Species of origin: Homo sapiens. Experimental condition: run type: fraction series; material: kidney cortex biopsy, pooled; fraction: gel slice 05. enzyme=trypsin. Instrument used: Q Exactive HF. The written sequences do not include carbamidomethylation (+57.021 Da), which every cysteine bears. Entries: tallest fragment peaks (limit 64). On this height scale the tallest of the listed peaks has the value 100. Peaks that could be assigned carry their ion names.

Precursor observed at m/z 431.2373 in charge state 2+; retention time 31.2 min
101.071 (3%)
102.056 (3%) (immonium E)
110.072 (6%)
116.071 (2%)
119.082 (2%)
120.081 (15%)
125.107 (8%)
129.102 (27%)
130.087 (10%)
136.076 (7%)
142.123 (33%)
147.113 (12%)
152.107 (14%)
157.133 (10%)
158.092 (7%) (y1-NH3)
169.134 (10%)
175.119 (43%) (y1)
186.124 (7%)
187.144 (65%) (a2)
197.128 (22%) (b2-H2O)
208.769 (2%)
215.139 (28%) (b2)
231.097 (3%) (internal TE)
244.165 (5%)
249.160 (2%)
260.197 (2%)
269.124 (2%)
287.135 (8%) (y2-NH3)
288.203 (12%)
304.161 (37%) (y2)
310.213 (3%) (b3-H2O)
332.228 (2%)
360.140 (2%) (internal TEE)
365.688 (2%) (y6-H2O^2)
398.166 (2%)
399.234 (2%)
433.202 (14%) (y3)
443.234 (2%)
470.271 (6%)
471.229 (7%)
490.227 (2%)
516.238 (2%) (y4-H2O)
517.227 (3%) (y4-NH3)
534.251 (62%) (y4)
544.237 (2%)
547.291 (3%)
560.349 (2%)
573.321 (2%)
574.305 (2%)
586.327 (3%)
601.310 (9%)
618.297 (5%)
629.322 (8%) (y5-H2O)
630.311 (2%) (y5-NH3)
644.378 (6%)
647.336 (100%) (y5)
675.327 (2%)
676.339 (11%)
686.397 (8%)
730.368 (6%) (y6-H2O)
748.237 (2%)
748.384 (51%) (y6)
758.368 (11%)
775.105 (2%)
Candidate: LTLTEER
Estimated probability: 0.99
Mods: none
Chemical formula: C36H64N10O14
Monoisotopic mass: 860.4603 Da
Precursor error: -0.3 ppm
Explained intensity: 62%
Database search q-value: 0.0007
Neutral mass: 860.460 Da